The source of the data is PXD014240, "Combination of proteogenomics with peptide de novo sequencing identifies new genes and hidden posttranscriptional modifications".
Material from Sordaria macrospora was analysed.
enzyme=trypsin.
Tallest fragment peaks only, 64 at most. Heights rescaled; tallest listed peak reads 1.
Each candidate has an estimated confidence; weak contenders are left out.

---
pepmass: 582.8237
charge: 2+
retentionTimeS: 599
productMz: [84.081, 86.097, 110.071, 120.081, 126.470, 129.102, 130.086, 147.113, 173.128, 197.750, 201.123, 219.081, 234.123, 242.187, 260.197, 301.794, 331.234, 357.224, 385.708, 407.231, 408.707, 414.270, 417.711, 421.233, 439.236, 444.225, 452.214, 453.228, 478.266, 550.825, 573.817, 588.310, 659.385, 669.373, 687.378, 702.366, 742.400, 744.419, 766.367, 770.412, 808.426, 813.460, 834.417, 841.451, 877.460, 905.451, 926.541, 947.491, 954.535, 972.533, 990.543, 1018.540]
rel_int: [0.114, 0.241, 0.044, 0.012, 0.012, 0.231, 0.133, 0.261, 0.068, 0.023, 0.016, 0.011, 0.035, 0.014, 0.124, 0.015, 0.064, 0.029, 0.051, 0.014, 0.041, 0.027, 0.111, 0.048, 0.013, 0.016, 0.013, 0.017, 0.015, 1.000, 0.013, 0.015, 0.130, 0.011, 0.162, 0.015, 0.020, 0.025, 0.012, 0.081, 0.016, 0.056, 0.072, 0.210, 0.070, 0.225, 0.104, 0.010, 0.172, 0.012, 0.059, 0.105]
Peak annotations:
y1: 147.113
y2: 260.197
y3: 331.234
y4: 478.266
y8: 808.426
b2: 201.123
b3: 357.224
b6: 588.310
b7: 687.378
b8: 834.417
b8++: 417.711
b9: 905.451
b9++: 453.228
b10: 1018.540
y1-H2O: 129.102
y1-NH3: 130.086
y2-H2O: 242.187
y4-CH4SO: 414.270
y9-NH3: 947.491
b7-H2O: 669.373
b8-CH4SO: 770.412
b8-H2O++: 408.707
b9-CH4SO: 841.451
b9-H2O++: 444.225
b10-CH4SO: 954.535
a2: 173.128
a7: 659.385
a9: 877.460
a10: 990.543
precursor-CH4SO++: 550.825
precursor-H2O++: 573.817
internal-M[+15.9949]A: 219.081
immonium K-NH3: 84.081
immonium L/I: 86.097
Peptide call: SLRGSSVM[+15.9949]ALK [0.99]
PTMs: oxidation on M8 | Error: -0.3 ppm | Intensity explained: 88% | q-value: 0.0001 | From protein: TATA-binding protein interacting (TIP20) domain-containing protein (SMACR_07972, A0A8S8ZMD9) | Location: 782-792